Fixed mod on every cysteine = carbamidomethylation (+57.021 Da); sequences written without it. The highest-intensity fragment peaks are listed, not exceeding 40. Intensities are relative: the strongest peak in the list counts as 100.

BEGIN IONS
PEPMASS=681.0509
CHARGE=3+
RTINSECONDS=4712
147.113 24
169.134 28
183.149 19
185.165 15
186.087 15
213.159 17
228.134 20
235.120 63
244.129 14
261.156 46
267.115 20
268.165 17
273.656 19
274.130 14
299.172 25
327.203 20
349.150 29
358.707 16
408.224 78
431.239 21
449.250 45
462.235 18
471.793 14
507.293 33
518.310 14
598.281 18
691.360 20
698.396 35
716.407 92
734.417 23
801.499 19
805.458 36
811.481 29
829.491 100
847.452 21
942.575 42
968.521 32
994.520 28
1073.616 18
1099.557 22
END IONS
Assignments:
m/z 147.113: y1
m/z 185.165: internal-LV-CO
m/z 186.087: internal-AN
m/z 213.159: internal-LV
m/z 228.134: internal-NL
m/z 235.120: b2
m/z 244.129: y2-NH3
m/z 261.156: y2
m/z 268.165: internal-PIG
m/z 273.656: b5++
m/z 299.172: internal-ANL
m/z 327.203: internal-NLV
m/z 349.150: internal-YAN
m/z 358.707: b7++
m/z 408.224: y3
m/z 431.239: b4-H2O
m/z 449.250: b4
m/z 462.235: internal-YANL
m/z 471.793: b9++
m/z 507.293: y4
m/z 698.396: b7-H2O
m/z 716.407: b7
m/z 734.417: y6
m/z 801.499: a8
m/z 805.458: y7
m/z 811.481: b8-H2O
m/z 829.491: b8
m/z 942.575: b9
m/z 968.521: y8
m/z 1073.616: b10
m/z 1099.557: y9
First choice: HPTIPIGLLMYANLVFNK
Match confidence: 0.99
PTMs: none
Monoisotopic mass: 2040.1230 Da
Intensity explained: 85%
Protein match: Tryptophan synthase alpha chain (trpA, Q8X7B5)
Residues: 92-109
Precursor neutral mass: 2040.131 Da

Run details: The sample was sourced from Escherichia coli. The protease used was trypsin. Instrument used: Q Exactive. Fragmentation used: HCD.